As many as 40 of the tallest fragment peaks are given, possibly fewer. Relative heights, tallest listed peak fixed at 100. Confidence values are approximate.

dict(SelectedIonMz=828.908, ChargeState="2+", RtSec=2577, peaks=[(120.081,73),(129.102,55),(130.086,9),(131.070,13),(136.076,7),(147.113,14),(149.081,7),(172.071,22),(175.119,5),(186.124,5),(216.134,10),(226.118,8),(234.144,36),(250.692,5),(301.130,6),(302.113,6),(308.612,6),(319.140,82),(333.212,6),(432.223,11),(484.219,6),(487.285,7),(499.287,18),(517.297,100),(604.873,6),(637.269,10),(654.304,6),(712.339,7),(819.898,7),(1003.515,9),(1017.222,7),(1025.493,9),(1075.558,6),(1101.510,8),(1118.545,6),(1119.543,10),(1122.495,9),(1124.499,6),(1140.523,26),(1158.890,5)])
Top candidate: NGFIQSLKDDPSVSK with a sodium ion in place of a proton (+21.982 Da) (unlocalised) (good)
Protein match: Immunoglobulin G-binding protein A (spa, P38507) | Residues: 297-311 | Taxon: Staphylococcus aureus
Peak assignments:
517.297  y5
319.140  b3
120.081  imm(F)
129.102  y1-H2O
234.144  y2
1140.523  b10
172.071  b2
499.287  y5-H2O
147.113  y1
432.223  b4
216.134  y2-H2O
1003.515  b9
130.086  y1-NH3
712.339  b13++
819.898  p-H2O++
333.212  y3
302.113  b3-NH3
654.304  y6
301.130  b3-H2O

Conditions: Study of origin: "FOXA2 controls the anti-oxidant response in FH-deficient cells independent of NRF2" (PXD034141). In terms of species, the sample is from Mus musculus. Experimental condition: strain: Fh1fl/fl cell line; material: cells; genotype: wild type (Fh1 floxed); time: 48 hours culture; extract: RIME immunoprecipitation, on-bead tryptic digest. The proteins underwent trypsin digestion. The peptide ions were fragmented by HCD; the mass spectrometer was Q Exactive HF.